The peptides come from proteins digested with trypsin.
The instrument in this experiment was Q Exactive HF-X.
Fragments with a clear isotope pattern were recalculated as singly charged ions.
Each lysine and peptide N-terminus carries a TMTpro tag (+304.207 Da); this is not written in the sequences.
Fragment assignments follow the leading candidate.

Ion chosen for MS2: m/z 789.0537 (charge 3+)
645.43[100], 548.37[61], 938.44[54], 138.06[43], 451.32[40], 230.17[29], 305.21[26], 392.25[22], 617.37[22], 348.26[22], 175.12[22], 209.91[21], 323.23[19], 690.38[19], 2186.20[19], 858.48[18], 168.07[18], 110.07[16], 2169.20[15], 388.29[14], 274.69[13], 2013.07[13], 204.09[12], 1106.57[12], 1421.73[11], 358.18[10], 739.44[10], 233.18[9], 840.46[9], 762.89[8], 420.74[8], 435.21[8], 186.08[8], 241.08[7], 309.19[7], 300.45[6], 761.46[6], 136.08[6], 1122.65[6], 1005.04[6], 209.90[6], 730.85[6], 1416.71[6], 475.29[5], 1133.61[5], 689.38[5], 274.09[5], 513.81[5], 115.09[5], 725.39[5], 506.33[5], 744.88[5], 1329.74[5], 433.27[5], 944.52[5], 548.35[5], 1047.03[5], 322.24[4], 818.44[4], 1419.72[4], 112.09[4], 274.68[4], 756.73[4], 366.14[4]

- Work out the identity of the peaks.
  451.32 [y1+], 548.37 [y2+], 274.69 [y2++], 645.43 [y3+], 1133.61 [y9+], 1329.74 [y11+], 392.25 [b1+], 548.35 [b2+], 274.68 [b2++], 358.18 [b3++], 435.21 [b5++], 617.37 [b3-H3PO4+], 309.19 [b3-H3PO4++], 938.44 [b6-H3PO4+], 112.09 [immonium R-NH3], 305.21 [tag ion]

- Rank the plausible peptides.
  SRS[Phospho]PGS[Phospho]PVGEGTGSPPK
Reliability: 0.90
Lower-ranked matches: SRS[Phospho]PGSPVGEGTGS[Phospho]PPK [0.10]
Localization is not certain.